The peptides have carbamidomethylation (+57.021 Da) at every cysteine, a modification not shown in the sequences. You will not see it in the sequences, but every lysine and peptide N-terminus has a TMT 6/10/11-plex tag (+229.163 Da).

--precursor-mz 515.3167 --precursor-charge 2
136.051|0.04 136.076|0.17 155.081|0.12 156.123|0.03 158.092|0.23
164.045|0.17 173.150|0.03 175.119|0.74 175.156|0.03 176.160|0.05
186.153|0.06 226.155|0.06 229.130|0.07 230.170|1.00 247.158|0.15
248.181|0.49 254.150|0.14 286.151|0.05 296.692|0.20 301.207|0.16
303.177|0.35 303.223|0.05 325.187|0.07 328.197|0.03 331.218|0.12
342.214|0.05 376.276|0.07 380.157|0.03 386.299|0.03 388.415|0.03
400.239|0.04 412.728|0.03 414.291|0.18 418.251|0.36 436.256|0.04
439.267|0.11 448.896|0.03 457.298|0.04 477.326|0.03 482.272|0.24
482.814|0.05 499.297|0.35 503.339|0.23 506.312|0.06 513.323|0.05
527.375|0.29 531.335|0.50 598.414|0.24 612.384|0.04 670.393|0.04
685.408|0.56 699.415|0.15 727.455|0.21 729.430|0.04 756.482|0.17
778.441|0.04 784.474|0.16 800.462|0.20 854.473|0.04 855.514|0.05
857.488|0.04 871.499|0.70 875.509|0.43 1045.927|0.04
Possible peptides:
1) ALLAEQR, probability 0.95
Calculated mass: 1028.6181 Da; Error: +0.7 ppm; Protein: Microtubule-associated protein 1A (MAP1A, P78559); Position in protein: 544-550; Protein's organism: Homo sapiens; Observed mass: 1028.619 Da
Peak annotations: 158.092 (y1-NH3), 175.119 (y1), 230.170 (whole tag), 286.151 (y2-NH3), 301.207 (b1), 303.177 (y2), 386.299 (a2), 414.291 (b2), 506.312 (precursor-H2O^2), 527.375 (b3), 598.414 (b4), 727.455 (b5), 729.430 (y6), 855.514 (b6)

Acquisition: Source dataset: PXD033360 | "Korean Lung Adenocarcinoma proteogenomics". Species: Homo sapiens. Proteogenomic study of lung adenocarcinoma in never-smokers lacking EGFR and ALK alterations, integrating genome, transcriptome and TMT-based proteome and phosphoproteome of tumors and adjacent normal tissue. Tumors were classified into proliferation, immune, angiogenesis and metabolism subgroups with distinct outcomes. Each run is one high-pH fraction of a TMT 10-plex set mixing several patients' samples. Recorded for this sample: material: lung tissue; clinical group: never-smoker lung adenocarcinoma without EGFR or ALK alteration; extract: tryptic peptides, high-pH reversed-phase fraction, global proteome; fraction: 24. Digestion was done with trypsin. Measured on Q Exactive (HCD).